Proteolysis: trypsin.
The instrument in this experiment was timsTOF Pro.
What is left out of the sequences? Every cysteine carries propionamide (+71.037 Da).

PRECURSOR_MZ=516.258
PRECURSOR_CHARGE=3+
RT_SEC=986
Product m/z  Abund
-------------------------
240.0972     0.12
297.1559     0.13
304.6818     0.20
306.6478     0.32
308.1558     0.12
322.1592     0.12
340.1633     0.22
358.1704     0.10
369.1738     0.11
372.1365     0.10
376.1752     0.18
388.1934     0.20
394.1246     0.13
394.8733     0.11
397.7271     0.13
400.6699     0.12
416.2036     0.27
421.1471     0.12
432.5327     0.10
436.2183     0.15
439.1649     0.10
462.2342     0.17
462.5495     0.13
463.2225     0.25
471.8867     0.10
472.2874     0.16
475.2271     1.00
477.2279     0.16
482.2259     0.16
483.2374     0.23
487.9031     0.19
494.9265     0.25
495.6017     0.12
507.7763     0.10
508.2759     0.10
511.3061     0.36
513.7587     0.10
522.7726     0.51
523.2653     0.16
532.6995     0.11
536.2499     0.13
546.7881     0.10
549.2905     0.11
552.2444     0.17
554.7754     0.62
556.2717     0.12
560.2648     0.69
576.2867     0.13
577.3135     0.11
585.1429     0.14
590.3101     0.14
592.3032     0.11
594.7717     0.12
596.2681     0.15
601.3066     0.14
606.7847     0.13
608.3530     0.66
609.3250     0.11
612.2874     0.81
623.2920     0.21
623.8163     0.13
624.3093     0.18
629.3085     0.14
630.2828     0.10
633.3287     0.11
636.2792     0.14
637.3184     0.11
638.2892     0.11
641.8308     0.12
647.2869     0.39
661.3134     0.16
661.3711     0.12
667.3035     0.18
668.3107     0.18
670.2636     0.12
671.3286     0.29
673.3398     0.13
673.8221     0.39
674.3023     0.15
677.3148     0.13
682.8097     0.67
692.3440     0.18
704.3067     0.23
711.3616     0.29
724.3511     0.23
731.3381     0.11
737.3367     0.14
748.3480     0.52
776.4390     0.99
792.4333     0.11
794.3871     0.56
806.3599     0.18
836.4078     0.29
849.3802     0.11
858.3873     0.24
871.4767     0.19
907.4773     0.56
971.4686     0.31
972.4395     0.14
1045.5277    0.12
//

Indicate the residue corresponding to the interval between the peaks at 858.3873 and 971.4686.
That is a gap of 113.0813, so it matches leucine or isoleucine (L/I) (residue mass 113.0841).

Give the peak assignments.
y4+	475.2271
y5+	612.2874
y5++	306.6478
y6+	711.3616
y7+	858.3873
y8+	971.4686
y9++	554.7754
y10++	623.2920
y11++	673.8221
y12++	724.3511
y12+++	483.2374
b5+	576.2867
b7+	836.4078
y7-CH4SO+	794.3871
y8-CH4SO+	907.4773
y8-H2O++	477.2279
y9-CH4SO++	522.7726
y12-CH4SO++	692.3440
b8-CH4SO+	871.4767
b10-H2O++	556.2717
precursor-CH4SO+++	494.9265
internal TTH	340.1633
internal THH	376.1752

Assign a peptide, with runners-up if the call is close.
- VTTHHLM(ox)VHGNER (99%)